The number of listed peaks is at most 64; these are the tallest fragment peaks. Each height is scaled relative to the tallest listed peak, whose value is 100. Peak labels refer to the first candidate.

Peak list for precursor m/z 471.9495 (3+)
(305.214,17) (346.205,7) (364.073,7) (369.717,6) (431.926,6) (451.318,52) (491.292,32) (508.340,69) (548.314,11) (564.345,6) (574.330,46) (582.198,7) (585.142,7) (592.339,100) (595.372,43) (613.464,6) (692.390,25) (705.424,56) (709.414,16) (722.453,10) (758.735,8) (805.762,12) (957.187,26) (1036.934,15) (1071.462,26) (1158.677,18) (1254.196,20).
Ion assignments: cleaved tag at 305.214; y4-H2O++ at 346.205; y1+ at 451.318; b1+ at 491.292; y2+ at 508.340; a2+ at 564.345; b2-H2O+ at 574.330; b2+ at 592.339; y3+ at 595.372; y4-NH3+ at 692.390; b3+ at 705.424; y4+ at 709.414
Proposed peptide: (+304.21)-WTLNSGK(+304.21)
How sure: 99%
Modifications: a TMTpro tag on the N-terminus and a TMTpro tag on K7; Elemental formula: C52[13C]14H106N12[15N]4O17; Calculated mass: 1412.8273 Da; Mass error: -0.4 ppm; Cleavages seen: 6 of 6; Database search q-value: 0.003; Protein: Phostensin (PPP1R18, Q6NYC8); Residues: 334-340; Taxon: Homo sapiens

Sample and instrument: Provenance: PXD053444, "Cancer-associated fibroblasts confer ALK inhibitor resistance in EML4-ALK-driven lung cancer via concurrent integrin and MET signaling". Taxon: Homo sapiens. Sample conditions: run type: fraction series; extract: whole proteome (no phospho-enrichment); tmt channels: vehicle (DMSO) or ALK inhibitor (AL1), monoculture or coculture with fibroblasts, 4 replicates each; fraction: 02. The peptides come from proteins digested with trypsin. The peptides were measured on Q Exactive.